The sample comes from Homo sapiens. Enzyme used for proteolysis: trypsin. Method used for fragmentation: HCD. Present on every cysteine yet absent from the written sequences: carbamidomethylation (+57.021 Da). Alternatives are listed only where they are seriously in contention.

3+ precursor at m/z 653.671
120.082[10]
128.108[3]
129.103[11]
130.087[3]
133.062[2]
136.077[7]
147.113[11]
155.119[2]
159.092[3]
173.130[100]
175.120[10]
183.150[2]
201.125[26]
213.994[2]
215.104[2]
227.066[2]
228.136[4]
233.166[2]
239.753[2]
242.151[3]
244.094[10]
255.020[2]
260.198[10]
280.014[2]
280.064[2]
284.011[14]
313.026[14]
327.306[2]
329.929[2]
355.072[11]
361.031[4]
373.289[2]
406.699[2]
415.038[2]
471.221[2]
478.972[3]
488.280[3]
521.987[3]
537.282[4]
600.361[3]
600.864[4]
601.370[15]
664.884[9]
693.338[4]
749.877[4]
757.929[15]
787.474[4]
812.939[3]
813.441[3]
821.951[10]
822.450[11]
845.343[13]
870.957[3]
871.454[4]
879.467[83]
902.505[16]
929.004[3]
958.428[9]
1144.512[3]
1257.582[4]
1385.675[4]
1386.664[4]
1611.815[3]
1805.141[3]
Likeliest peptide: TVDQWEIDRNSIQLLK at M+1 (0.90)
Formula: C86H140N24O28; Calculated mass: 1957.0269 Da; Share of listed intensity explained: 62%; Backbone bonds with an ion: 9 of 15; Measured neutral mass: 1957.991 Da (M+1 peak)
Peak identities: 173.130 is a2, 879.467 is y14++, 201.125 is b2, 757.929 is y12++, 129.103 is y1-H2O, 147.113 is y1, 822.450 is y13++ 13C, 260.198 is y2, 244.094 is DQ internal, 821.951 is y13++, 664.884 is y11++, 1257.582 is b10, 871.454 is y14-NH3++ 13C, 600.864 is y10++ 13C, 600.361 is y10++, 813.441 is y13-NH3++, 130.087 is y1-NH3, 870.957 is y14-NH3++, 242.151 is IQ internal, 159.092 is immonium W, 812.939 is y13-H2O++, 929.004 is y15++, 215.104 is VD internal